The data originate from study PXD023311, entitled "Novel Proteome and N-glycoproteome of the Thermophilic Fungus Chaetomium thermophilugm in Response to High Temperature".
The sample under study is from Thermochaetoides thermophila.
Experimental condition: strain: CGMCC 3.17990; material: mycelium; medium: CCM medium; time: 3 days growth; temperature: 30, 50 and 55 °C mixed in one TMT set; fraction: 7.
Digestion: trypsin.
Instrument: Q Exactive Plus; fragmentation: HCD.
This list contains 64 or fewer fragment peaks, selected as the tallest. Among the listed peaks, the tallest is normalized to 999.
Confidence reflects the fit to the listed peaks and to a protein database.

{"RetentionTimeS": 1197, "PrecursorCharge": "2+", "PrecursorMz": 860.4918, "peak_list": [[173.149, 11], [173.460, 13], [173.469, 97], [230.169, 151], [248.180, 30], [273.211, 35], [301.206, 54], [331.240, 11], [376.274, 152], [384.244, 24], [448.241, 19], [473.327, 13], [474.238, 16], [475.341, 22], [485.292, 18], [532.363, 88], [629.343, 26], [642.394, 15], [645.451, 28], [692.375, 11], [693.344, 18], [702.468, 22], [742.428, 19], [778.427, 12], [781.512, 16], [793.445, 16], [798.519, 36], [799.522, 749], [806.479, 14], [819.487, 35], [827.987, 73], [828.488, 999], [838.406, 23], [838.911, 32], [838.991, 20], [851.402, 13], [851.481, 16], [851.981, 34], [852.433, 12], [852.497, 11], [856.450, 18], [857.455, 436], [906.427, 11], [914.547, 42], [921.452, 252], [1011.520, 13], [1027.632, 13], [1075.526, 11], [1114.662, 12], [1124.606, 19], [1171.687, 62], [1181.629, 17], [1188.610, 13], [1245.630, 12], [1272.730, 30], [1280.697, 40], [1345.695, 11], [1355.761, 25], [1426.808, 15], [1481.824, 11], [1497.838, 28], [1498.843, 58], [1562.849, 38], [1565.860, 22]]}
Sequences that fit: {"[TMT6plex]-AM[Oxidation]TGSLDPGLGVK[TMT6plex]": 0.90}
Formula: C69[13C]8H132N16[15N]2O23S | Monoisotopic mass: 1718.9643 Da | Mass error: +2.8 ppm | Intensity explained: 82% | Protein match: Aminopeptidase-like protein (CTHT_0065300, G0SG74) | Location: 489-501 | Measured neutral mass: 1718.969 Da | Residues whose order the peaks leave open: none
Peak labels: 376.274 [y1] | 475.341 [y2] | 532.363 [y3] | 645.451 [y4] | 702.468 [y5] | 799.522 [y6] | 914.547 [y7] | 1027.632 [y8] | 1114.662 [y9] | 1171.687 [y10] | 1272.730 [y11] | 301.206 [b1] | 448.241 [b2] | 693.344 [b5] | 921.452 [b7] | 1075.526 [b9] | 1188.610 [b10] | 1245.630 [b11] | 1355.761 [y12-64] | 384.244 [b2-64] | 485.292 [b3-64] | 629.343 [b5-64] | 742.428 [b6-64] | 857.455 [b7-64] | 1124.606 [b10-64] | 1181.629 [b11-64] | 1280.697 [b12-64] | 273.211 [a1] | 828.488 [parent-64(2+)] | 851.481 [parent-18(2+)] | 851.981 [parent-17(2+)] | 230.169 [intact tag]